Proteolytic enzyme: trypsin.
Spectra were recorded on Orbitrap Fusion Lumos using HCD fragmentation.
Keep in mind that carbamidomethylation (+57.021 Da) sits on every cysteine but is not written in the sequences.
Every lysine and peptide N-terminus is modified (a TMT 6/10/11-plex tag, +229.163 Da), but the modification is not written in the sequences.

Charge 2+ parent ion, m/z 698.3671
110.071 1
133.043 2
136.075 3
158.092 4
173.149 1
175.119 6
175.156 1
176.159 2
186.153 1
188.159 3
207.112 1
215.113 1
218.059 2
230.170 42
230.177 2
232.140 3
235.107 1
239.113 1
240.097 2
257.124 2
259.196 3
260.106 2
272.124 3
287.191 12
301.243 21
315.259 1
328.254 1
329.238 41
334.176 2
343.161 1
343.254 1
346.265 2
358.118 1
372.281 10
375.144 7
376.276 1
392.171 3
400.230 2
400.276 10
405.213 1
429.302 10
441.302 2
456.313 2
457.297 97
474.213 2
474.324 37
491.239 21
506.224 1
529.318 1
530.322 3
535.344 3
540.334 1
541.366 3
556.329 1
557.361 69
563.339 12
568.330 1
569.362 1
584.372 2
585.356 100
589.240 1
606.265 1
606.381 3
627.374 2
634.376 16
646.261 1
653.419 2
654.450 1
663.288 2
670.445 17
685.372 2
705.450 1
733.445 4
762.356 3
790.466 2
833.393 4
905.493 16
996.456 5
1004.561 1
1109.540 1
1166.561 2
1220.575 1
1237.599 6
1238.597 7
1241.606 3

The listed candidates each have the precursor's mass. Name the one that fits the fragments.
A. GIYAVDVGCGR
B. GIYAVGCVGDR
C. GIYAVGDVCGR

Option C.

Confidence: 99%
Interpreted peaks:
133.04  imm C(cam)
136.08  imm Y
158.09  y1-NH3
175.12  y1
215.11  y2-NH3
230.17  tag ion
232.14  y2
259.20  a1
272.12  int VGD
287.19  b1
334.18  int YAV
343.16  int AVGD
372.28  a2
375.14  y3-NH3
392.17  y3
400.28  b2
474.21  y4-NH3
491.24  y4
535.34  a3
563.34  b3
589.24  y5-NH3
606.27  y5
606.38  a4
634.38  b4
646.26  y6-NH3
663.29  y6
705.45  a5
733.45  b5
762.36  y7
790.47  b6
833.39  y8
905.49  b7
996.46  y9
1004.56  b8
1109.54  y10